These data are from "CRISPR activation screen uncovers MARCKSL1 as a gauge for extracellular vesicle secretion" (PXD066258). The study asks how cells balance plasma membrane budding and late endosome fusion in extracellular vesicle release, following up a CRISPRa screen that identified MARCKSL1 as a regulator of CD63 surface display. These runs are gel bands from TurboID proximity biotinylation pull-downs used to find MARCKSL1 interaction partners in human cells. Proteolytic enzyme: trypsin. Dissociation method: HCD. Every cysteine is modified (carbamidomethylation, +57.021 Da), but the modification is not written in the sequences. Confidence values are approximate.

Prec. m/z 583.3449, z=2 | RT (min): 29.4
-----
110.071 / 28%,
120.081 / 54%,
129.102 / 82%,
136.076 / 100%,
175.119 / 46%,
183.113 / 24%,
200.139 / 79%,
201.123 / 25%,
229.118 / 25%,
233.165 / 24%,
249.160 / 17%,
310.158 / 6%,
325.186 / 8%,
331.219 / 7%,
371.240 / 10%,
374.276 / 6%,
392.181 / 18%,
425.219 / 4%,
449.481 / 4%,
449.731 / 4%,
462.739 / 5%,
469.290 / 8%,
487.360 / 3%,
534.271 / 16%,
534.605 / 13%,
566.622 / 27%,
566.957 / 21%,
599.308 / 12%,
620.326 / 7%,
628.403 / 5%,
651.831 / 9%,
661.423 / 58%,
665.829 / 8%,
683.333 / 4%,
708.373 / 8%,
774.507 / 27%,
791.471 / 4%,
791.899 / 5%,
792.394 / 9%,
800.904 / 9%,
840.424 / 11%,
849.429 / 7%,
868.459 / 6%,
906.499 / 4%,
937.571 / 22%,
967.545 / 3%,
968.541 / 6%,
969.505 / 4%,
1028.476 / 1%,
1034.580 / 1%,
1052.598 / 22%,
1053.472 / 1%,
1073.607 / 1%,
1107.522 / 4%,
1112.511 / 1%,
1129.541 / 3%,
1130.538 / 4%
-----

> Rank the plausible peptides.
LDYLSSLKVK (confidence 99%)

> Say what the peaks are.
[(374.276, "y3"), (487.360, "y4"), (661.423, "y6"), (331.219, "y6²⁺"), (774.507, "y7"), (937.571, "y8"), (469.290, "y8²⁺"), (1052.598, "y9"), (229.118, "b2"), (392.181, "b3"), (129.102, "y1-H2O"), (1034.580, "y9-H2O"), (201.123, "a2"), (136.076, "Y immonium")]